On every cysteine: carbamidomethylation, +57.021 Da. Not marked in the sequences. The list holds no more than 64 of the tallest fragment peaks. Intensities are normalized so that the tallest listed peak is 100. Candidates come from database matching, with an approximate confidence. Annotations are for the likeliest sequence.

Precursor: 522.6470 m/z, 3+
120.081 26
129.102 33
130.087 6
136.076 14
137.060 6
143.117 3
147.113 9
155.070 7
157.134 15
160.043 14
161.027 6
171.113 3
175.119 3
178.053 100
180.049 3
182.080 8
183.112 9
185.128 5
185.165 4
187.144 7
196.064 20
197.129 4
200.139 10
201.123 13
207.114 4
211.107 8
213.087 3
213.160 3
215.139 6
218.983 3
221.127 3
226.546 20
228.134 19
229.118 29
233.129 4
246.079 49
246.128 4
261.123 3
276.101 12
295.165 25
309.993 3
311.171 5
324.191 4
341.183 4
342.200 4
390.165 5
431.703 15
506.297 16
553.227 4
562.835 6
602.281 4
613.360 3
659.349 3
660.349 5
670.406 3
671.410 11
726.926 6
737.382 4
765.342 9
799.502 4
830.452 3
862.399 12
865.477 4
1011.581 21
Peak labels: 147.11 (y1 +K) | 671.41 (y6) | 799.50 (y7 +K) | 1011.58 (y9 +PD) | 506.30 (y9^2+) | 562.84 (y10^2+ +L) | 613.36 (y11^2+ +T) | 726.93 (y13^2+ +NL) | 228.13 (b2 +IN) | 129.10 (y1-H2O) | 130.09 (y1-NH3) | 211.11 (b2-NH3) | 324.19 (b3-NH3) | 200.14 (a2)
Sequences that fit: {"INLTLPDKPGELKK": "secure, 99%"}
Calculated monoisotopic mass: 1564.9188 Da | Mass error: +0.2 ppm | Matched intensity: 23% | Protein: Mg/Co/Ni transporter MgtE with CBS domain (Ferpe_1501, H9UDH7)

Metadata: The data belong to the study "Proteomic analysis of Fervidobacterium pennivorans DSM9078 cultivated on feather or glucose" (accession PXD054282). The sample was taken from Fervidobacterium pennivorans DSM 9078. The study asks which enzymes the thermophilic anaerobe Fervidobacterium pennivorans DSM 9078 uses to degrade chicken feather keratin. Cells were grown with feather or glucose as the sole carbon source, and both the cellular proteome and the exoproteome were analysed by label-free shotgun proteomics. Recorded for this sample: strain: DSM 9078; genome: CP003260. Protease used: trypsin. What were the spectra measured on? Orbitrap Exploris 480.